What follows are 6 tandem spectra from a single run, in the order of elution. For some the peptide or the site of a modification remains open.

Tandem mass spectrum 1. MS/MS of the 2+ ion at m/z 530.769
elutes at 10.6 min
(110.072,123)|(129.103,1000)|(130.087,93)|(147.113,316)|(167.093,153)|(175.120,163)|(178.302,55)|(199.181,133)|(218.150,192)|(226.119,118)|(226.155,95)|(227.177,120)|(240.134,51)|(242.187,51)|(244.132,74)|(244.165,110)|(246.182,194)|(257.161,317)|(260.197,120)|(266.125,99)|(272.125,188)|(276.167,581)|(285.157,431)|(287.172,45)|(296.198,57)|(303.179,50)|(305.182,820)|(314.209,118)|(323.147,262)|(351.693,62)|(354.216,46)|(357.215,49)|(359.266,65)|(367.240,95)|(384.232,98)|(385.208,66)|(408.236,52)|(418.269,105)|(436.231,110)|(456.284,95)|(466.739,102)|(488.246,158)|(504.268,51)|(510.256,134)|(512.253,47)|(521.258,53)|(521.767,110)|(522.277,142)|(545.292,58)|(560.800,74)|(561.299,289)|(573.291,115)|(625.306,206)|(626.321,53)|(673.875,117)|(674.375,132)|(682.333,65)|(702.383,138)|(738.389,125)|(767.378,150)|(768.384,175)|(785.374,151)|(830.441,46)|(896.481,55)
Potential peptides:
- AGH(cam)IHPDTR: 60%
- (cam)-AGHIHPDTR: 15%
- something unlisted: 25%
These differ only in where the modification sits.
Explained peaks for the leading candidate: imm(H) 110.072; y1 175.120; y2 276.167; b3 323.147; a4 408.236; b4 436.231; y7 2+ 466.739; y4 488.246; precursor-H2O 2+ 521.767; a5 545.292; b5 573.291; y5 625.306; y6 738.389; b7 785.374

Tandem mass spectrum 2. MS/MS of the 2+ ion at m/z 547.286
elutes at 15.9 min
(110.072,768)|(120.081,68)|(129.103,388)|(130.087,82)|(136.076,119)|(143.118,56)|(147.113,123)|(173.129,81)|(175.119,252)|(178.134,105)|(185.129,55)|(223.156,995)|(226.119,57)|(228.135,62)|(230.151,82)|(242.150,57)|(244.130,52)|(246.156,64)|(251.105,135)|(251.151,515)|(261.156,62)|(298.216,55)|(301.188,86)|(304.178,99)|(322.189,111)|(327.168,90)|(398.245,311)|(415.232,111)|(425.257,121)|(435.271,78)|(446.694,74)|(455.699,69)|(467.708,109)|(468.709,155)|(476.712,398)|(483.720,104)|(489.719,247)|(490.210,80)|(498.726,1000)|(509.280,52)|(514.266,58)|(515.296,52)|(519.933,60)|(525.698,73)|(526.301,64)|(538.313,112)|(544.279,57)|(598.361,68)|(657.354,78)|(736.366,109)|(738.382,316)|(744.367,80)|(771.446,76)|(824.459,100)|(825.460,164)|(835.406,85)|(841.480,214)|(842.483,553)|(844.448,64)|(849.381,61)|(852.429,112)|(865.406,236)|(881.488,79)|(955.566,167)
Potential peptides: unassigned

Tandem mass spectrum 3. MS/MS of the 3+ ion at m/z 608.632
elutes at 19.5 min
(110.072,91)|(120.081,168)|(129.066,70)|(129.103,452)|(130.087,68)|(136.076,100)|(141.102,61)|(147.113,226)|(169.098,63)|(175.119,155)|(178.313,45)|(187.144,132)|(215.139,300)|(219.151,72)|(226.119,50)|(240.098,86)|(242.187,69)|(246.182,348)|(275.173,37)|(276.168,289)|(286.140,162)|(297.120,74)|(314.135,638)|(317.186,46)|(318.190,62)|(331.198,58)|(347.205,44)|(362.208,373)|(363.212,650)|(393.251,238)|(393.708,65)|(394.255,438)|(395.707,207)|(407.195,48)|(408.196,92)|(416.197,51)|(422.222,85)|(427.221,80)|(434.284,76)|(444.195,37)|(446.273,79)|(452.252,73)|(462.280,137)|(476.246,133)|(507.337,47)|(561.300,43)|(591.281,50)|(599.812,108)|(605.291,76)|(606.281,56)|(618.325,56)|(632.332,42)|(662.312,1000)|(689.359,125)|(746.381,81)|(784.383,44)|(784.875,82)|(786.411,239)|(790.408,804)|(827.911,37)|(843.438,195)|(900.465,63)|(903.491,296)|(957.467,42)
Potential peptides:
- QQGFYDKNPGAD(cam)VATR: 30%
- QQGFYD(cam)KNPGADVATR: 25%
- QQGFYDK(cam)NPGADVATR: 10%
- something unlisted: 35%
These differ only in where the modification sits.
Explained peaks for the leading candidate: imm(F) 120.081; imm(Y) 136.076; y1 175.119; b2-NH3 240.098; y2 276.168; b3-NH3 297.120; y3 347.205; y8 2+ 422.222; b4-NH3 444.195; y4 446.273; y5 618.325; y6 689.359; y7 746.381; y14 2+ 784.383; y8 843.438; y9 957.467

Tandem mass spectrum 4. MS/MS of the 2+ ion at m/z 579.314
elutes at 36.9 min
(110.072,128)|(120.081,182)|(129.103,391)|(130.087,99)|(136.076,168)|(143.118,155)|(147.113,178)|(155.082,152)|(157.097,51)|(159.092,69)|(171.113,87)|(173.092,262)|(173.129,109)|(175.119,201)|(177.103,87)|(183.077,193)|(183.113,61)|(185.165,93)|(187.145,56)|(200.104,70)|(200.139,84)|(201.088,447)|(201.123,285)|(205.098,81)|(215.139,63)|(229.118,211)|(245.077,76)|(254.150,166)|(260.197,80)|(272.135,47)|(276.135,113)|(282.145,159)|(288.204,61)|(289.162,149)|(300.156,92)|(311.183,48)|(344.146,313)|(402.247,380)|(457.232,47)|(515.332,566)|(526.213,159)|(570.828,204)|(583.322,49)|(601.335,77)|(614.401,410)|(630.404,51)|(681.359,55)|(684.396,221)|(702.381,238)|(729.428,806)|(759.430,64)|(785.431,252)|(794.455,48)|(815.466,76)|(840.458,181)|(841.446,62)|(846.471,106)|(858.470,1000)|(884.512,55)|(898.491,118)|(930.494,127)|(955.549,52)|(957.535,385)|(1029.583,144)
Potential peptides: no peptide assigned

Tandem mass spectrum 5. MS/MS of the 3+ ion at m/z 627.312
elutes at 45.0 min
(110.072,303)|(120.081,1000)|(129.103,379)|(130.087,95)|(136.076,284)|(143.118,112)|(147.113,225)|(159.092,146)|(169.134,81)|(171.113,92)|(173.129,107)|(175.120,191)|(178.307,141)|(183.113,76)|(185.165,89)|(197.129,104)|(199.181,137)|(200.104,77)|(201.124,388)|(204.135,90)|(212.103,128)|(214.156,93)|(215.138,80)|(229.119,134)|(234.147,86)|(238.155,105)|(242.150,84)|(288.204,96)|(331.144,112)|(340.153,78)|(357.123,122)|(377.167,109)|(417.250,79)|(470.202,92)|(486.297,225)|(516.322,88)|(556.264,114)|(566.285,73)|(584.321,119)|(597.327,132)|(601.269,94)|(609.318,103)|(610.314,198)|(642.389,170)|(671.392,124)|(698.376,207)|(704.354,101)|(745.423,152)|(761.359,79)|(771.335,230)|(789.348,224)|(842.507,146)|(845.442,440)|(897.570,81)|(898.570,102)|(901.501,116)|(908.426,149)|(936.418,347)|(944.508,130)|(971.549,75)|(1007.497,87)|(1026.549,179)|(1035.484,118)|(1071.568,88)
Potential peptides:
- RAD(cam)GSGTSFVFTSYLSK: 50%
- (cam)-RADGSGTSFVFTSYLSK: 15%
- something unlisted: 35%
These differ only in where the modification sits.
Explained peaks for the leading candidate: imm(F) 120.081; y1-H2O 129.103; y1-NH3 130.087; imm(Y) 136.076; y1 147.113; y2 234.147; y5 597.327; b6 601.269; y6 698.376; a8 761.359; b8-H2O 771.335; b8 789.348; y7 845.442; a9 908.426; b9 936.418; y8 944.508; a10 1007.497; b10 1035.484

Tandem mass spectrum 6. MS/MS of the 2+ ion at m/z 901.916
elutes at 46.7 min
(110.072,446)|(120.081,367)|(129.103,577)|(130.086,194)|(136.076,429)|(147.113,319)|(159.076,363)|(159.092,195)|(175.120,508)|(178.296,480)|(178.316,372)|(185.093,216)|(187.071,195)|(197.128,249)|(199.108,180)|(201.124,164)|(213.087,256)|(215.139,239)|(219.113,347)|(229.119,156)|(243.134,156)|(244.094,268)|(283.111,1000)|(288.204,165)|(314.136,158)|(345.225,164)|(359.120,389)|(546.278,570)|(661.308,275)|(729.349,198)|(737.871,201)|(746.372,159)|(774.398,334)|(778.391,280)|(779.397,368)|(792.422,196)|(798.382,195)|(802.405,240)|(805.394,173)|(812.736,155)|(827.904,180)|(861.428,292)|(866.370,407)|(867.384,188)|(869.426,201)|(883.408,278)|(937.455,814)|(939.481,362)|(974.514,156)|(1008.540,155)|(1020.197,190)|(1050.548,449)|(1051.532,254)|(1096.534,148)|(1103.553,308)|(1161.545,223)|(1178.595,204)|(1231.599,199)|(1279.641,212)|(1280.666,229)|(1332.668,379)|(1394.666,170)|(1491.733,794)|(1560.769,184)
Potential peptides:
- M(ox)YPDTQLYIDGQWR with an M+1 precursor: 99%
Explained intensity: 35%
Explained peaks: imm(Y) 136.076; imm(W) 159.092; y1 175.120; a2 283.111; int. PDT 314.136; y4 546.278; y5 661.308; y12 2+ 746.372; y6 774.398; y13 2+ 827.904; precursor-CH4SO 2+ 869.426; y7 937.455; y8 1050.548; y9 1178.595; y10 1279.641; y11 1394.666; y12 1491.733

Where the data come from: The digesting enzyme was trypsin. Instrument: Orbitrap Fusion Lumos (fragmentation by HCD).